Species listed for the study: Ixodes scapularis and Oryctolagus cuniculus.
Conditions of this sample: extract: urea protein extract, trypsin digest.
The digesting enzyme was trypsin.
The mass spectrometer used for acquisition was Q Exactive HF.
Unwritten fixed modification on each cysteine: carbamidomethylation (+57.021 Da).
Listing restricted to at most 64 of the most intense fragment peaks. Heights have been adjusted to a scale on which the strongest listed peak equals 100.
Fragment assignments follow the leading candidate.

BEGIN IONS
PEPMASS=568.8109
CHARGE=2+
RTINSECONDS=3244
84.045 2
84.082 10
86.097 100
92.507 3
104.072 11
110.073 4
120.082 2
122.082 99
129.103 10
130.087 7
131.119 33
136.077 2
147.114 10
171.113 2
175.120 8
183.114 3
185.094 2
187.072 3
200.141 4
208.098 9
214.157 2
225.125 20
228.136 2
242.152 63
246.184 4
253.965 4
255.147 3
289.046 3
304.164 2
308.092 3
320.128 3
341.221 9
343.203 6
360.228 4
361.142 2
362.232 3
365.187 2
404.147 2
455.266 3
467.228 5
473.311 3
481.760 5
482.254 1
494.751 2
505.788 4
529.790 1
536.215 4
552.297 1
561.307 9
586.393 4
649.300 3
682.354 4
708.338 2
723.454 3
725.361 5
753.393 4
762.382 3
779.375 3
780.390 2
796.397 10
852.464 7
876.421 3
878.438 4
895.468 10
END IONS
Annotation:
86.097 → L/I immonium
242.152 → b2
225.125 → b2-NH3
895.468 → y7
796.397 → y6
341.221 → b3
175.120 → y1
481.760 → b8++
467.228 → y3
725.361 → y5
200.141 → internal QV-CO
878.438 → y7-NH3
779.375 → y6-NH3
228.136 → internal QV
214.157 → a2
708.338 → y5-NH3
84.045 → E-H2O immonium
304.164 → y2
171.113 → internal VA
136.077 → Y immonium
Top candidate: IQVASK(carb)YER
Match confidence: 85%
Modified residues: carbamylation on K6
Precursor mass error: +7.6 ppm
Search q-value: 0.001